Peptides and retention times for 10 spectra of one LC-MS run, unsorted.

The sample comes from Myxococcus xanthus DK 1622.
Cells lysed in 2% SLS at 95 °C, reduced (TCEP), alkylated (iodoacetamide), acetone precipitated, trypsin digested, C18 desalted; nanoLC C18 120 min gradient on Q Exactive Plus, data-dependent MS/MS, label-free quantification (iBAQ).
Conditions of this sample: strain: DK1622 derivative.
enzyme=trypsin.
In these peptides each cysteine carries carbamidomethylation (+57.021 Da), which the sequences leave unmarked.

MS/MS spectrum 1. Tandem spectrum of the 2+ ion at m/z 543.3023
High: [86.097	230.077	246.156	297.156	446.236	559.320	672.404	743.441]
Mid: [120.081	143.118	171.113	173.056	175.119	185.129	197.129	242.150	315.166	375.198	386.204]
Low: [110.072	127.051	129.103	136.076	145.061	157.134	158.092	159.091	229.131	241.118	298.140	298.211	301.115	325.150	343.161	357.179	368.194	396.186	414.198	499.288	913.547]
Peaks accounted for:
| m/z | ion |
|---|---|
| 175.119 | y1+ +R |
| 246.156 | y2+ +A |
| 375.198 | y3+ +E |
| 446.236 | y4+ +A |
| 559.320 | y5+ +L |
| 672.404 | y6+ +L |
| 743.441 | y7+ +A |
| 913.547 | y9+ +GL |
| 173.056 | b2+ +GD |
| 230.077 | b3+ +G |
| 343.161 | b4+ +L |
| 414.198 | b5+ +A |
| 158.092 | y1-NH3+ |
| 229.131 | y2-NH3+ |
| 325.150 | b4-H2O+ |
| 396.186 | b5-H2O+ |
| 145.061 | a2+ |
| 315.166 | a4+ |
| 386.204 | a5+ |
| 143.118 | internal-GL-CO |
| 157.134 | internal-LA-CO |
| 171.113 | internal-GL |
| 185.129 | internal-LA |
| 242.150 | internal-GLA |
| 298.211 | internal-LAL |
| 357.179 | internal-DGLA |
| 86.097 | imm. L/I |
Putative peptide: GDGLALLAEAR
Certainty: 0.99
Other contenders: n/a
Eluted at 61.6 min

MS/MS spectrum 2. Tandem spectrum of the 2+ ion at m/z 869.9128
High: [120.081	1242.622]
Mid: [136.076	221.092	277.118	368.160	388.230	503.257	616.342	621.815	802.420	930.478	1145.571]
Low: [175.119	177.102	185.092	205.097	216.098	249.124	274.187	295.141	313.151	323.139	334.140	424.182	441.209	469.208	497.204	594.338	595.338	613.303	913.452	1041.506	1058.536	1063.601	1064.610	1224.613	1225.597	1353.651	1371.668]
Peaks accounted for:
| m/z | ion |
|---|---|
| 175.119 | y1+ +R |
| 274.187 | y2+ +V |
| 388.230 | y3+ +N |
| 503.257 | y4+ +D |
| 616.342 | y5+ +L |
| 802.420 | y6+ +W |
| 930.478 | y7+ +Q |
| 1058.536 | y8+ +Q |
| 1145.571 | y9+ +S |
| 1242.622 | y10+ +P |
| 621.815 | y10++ |
| 1371.668 | y11+ +E |
| 221.092 | b2+ +YG |
| 368.160 | b3+ +F |
| 497.204 | b4+ +E |
| 913.452 | y7-NH3+ |
| 1041.506 | y8-NH3+ |
| 1224.613 | y10-H2O+ |
| 1225.597 | y10-NH3+ |
| 613.303 | y10-NH3++ |
| 1353.651 | y11-H2O+ |
| 469.208 | a4+ |
| 177.102 | internal-GF-CO |
| 185.092 | internal-PS |
| 205.097 | internal-GF |
| 216.098 | internal-SQ |
| 249.124 | internal-FE-CO |
| 277.118 | internal-FE |
| 295.141 | internal-PSQ-H2O |
| 313.151 | internal-PSQ |
| 334.140 | internal-GFE |
| 441.209 | internal-PSQQ |
| 120.081 | imm. F |
| 136.076 | imm. Y |
Putative peptide: YGFEPSQQWLDNVR
Certainty: 0.99
Other contenders: n/a
Eluted at 74.3 min

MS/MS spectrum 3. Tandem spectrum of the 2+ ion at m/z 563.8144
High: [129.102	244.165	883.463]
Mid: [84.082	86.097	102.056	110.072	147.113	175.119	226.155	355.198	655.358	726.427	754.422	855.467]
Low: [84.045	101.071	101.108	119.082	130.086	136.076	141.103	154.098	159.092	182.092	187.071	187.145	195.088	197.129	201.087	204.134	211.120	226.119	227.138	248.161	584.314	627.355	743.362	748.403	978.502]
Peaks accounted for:
| m/z | ion |
|---|---|
| 147.113 | y1+ +K |
| 244.165 | y2+ +P |
| 584.314 | b5+ |
| 655.358 | b6+ +A |
| 754.422 | b7+ +V |
| 883.463 | b8+ +E |
| 129.102 | y1-H2O+ |
| 130.086 | y1-NH3+ |
| 226.155 | y2-H2O+ |
| 227.138 | y2-NH3+ |
| 355.198 | y3-H2O+ |
| 211.120 | b2-NH3+ |
| 627.355 | a6+ |
| 726.427 | a7+ |
| 855.467 | a8+ |
| 84.045 | imm. E-H2O |
| 84.082 | imm. K-NH3 |
| 86.097 | imm. L/I |
| 101.108 | imm. K |
| 102.056 | imm. E |
Putative peptide: ARENLAVEPK
Certainty: 0.99
Other contenders: n/a
Eluted at 15.3 min

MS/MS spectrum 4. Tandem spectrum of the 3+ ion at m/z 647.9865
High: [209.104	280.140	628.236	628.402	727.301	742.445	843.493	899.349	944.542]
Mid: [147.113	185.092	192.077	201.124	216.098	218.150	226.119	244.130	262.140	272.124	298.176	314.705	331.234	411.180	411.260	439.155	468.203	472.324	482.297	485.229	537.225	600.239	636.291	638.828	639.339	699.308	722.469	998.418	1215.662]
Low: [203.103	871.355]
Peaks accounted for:
| m/z | ion |
|---|---|
| 147.113 | y1+ +K |
| 218.150 | y2+ +A |
| 331.234 | y3+ +L |
| 628.402 | y6+ +PSL |
| 314.705 | y6++ |
| 742.445 | y7+ +N |
| 843.493 | y8+ +T |
| 944.542 | y9+ +T |
| 1215.662 | y12+ +DGV |
| 209.104 | b2+ +AH |
| 280.140 | b3+ +A |
| 411.180 | b4+ +M |
| 468.203 | b5+ +G |
| 628.236 | b6+ +C |
| 727.301 | b7+ +V |
| 899.349 | b9+ +DG |
| 998.418 | b10+ +V |
| 201.124 | y2-NH3+ |
| 600.239 | a6+ |
| 699.308 | a7+ |
| 871.355 | a9+ |
| 185.092 | internal-PS |
| 203.103 | internal-TT |
| 216.098 | internal-TN |
| 272.124 | internal-VDG |
| 298.176 | internal-PSL |
| 411.260 | internal-PSLL |
| 482.297 | internal-PSLLA |
Putative peptide: AHAMGCVDGVTTNPSLLAK
Certainty: 0.99
Other contenders: n/a
Eluted at 46.2 min

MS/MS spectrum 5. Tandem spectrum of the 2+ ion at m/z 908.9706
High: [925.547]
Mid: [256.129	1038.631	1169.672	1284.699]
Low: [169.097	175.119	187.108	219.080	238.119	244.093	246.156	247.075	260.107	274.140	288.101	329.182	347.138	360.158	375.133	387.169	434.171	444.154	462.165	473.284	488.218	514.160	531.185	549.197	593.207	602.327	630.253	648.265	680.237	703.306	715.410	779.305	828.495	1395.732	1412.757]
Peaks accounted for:
| m/z | ion |
|---|---|
| 175.119 | y1+ +R |
| 246.156 | y2+ +A |
| 473.284 | y4+ +QV |
| 602.327 | y5+ +E |
| 715.410 | y6+ +L |
| 828.495 | y7+ +L |
| 925.547 | y8+ +P |
| 1038.631 | y9+ +I |
| 1169.672 | y10+ +M |
| 1284.699 | y11+ +D |
| 1412.757 | y12+ +Q |
| 187.108 | b2+ +VS |
| 274.140 | b3+ +S |
| 648.265 | b6+ +MQD |
| 779.305 | b7+ +M |
| 1395.732 | y12-NH3+ |
| 169.097 | b2-H2O+ |
| 256.129 | b3-H2O+ |
| 387.169 | b4-H2O+ |
| 630.253 | b6-H2O+ |
| 219.080 | internal-SM |
| 244.093 | internal-QD |
| 247.075 | internal-DM |
| 260.107 | internal-MQ |
| 347.138 | internal-SMQ |
| 360.158 | internal-DMI |
| 375.133 | internal-MQD |
| 434.171 | internal-SSMQ |
| 462.165 | internal-SMQD |
| 488.218 | internal-QDMI |
Putative peptide: VSSMQDMIPLLEQVAR
Certainty: 0.99
Other contenders: n/a
Eluted at 104.5 min

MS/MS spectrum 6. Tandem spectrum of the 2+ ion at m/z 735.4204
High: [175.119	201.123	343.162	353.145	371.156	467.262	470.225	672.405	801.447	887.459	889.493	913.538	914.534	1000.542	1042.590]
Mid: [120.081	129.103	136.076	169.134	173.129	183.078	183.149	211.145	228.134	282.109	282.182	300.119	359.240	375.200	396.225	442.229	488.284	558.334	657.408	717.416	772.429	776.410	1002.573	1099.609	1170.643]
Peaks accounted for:
| m/z | ion |
|---|---|
| 175.119 | y1+ +R |
| 375.200 | y3+ +AE |
| 488.284 | y4+ +L |
| 672.405 | y6+ +AL |
| 801.447 | y7+ +E |
| 914.534 | y8+ +L |
| 1042.590 | y9+ +Q |
| 1170.643 | y10+ +Q |
| 201.123 | b2+ +LS |
| 282.182 | b3-H2O+ |
| 173.129 | a2+ |
| 442.229 | internal-QLEA |
Putative peptide: LSVQQLEALLAER
Certainty: 0.99
Other contenders: n/a
Eluted at 100.1 min

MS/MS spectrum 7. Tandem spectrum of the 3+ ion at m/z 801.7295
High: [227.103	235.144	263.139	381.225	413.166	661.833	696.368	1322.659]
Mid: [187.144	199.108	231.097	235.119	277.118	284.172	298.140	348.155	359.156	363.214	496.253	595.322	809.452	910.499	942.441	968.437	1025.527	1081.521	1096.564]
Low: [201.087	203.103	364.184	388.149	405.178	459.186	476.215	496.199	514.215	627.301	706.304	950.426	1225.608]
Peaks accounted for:
| m/z | ion |
|---|---|
| 284.172 | y2+ +HK |
| 381.225 | y3+ +P |
| 496.253 | y4+ +D |
| 595.322 | y5+ +V |
| 696.368 | y6+ +T |
| 809.452 | y7+ +I |
| 910.499 | y8+ +T |
| 1025.527 | y9+ +D |
| 1096.564 | y10+ +A |
| 1225.608 | y11+ +E |
| 1322.659 | y12+ +P |
| 661.833 | y12++ |
| 263.139 | b2+ +YV |
| 364.184 | b3+ +T |
| 968.437 | b8+ |
| 1081.521 | b9+ +L |
| 363.214 | y3-H2O+ |
| 950.426 | b8-H2O+ |
| 235.144 | a2+ |
| 199.108 | internal-PE-CO |
| 201.087 | internal-EA |
| 203.103 | internal-TE-CO |
| 227.103 | internal-PE |
| 231.097 | internal-TE |
| 235.119 | internal-PH |
| 277.118 | internal-FE |
| 298.140 | internal-PEA |
| 348.155 | internal-FEA |
| 359.156 | internal-TEQ |
| 405.178 | internal-EQF |
| 413.166 | internal-PEAD |
| 476.215 | internal-QFEA |
| 514.215 | internal-PEADT |
| 627.301 | internal-PEADTI |
Putative peptide: YVTEQFEALPEADTITVDPHK
Certainty: 0.99
Other contenders: n/a
Eluted at 68.3 min

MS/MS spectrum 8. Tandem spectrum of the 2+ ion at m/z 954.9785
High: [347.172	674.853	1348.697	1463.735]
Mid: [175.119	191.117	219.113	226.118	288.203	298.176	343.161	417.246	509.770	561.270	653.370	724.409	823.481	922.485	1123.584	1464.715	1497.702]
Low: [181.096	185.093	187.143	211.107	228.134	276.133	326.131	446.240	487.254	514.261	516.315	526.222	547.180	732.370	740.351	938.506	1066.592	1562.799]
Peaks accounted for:
| m/z | ion |
|---|---|
| 175.119 | y1+ +R |
| 288.203 | y2+ +I |
| 417.246 | y3+ +E |
| 516.315 | y4+ +V |
| 653.370 | y5+ +H |
| 724.409 | y6+ +A |
| 823.481 | y7+ +V |
| 938.506 | y8+ +D |
| 1123.584 | y10+ +GQ |
| 1348.697 | y12+ +PQ |
| 674.853 | y12++ |
| 1463.735 | y13+ +D |
| 732.370 | y13++ |
| 1562.799 | y14+ +V |
| 219.113 | b2+ +AF |
| 347.172 | b3+ +Q |
| 446.240 | b4+ +V |
| 561.270 | b5+ +D |
| 191.117 | a2+ |
| 226.118 | internal-PQ |
| 228.134 | internal-QV |
| 276.133 | internal-FQ |
| 343.161 | internal-QVD |
| 526.222 | internal-PQGQD |
Putative peptide: AFQVDPQGQDVAHVEIR
Certainty: 0.99
Other contenders: n/a
Eluted at 51.8 min

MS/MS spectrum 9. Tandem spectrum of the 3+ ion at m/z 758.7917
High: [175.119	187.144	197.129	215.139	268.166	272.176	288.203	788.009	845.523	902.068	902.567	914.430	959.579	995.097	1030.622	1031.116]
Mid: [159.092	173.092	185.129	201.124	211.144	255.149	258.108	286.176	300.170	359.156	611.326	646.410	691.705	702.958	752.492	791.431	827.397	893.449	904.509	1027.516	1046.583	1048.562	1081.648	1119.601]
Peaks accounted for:
| m/z | ion |
|---|---|
| 175.119 | y1+ +R |
| 288.203 | y2+ +I |
| 646.410 | y12++ |
| 702.958 | y13++ +I |
| 752.492 | y14++ +V |
| 788.009 | y15++ +A |
| 845.523 | y16++ +D |
| 902.068 | y17++ +I |
| 959.579 | y18++ +D |
| 995.097 | y19++ +A |
| 1030.622 | y20++ +A |
| 215.139 | b2+ +LT |
| 286.176 | b3+ +A |
| 197.129 | b2-H2O+ |
| 268.166 | b3-H2O+ |
| 187.144 | a2+ |
| 173.092 | internal-TA |
| 211.144 | internal-LP |
| 258.108 | internal-AAD |
| 359.156 | internal-TAAD |
| 902.567 | y17++ isotope |
| 1031.116 | y20++ isotope |
Putative peptide: LTAADIDAVILVGGPTRLPIIR
Certainty: 0.99
Other contenders: n/a
Looks chimeric with: LSPPGSLEPLLAALSSEHADLR (3+), giving b2+ 201.124, y5+ 611.326, y7+ 827.397, y8+ 914.430, y9+ 1027.516
Eluted at 106.3 min

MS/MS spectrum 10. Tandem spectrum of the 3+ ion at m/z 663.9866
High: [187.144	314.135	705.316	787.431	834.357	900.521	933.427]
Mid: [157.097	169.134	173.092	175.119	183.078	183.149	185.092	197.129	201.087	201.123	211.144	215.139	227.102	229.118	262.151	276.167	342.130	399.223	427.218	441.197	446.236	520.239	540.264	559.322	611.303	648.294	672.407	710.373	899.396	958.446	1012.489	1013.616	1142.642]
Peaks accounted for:
| m/z | ion |
|---|---|
| 175.119 | y1+ +R |
| 262.151 | y2+ +S |
| 520.239 | y4+ +EE |
| 648.294 | y6+ +GA |
| 705.316 | y7+ +G |
| 834.357 | y8+ +E |
| 933.427 | y9+ +V |
| 201.087 | b2+ +EA |
| 958.446 | b9+ |
| 183.078 | b2-H2O+ |
| 173.092 | a2+ |
| 342.130 | internal-PED |
| 399.223 | internal-AVVE |
| 441.197 | internal-PEDV |
| 540.264 | internal-PEDVV |
| 611.303 | internal-PEDVVA |
Putative peptide: EAFPEDVVAVVEGGAEESR
Certainty: 0.99
Other contenders: n/a
Eluted at 91.5 min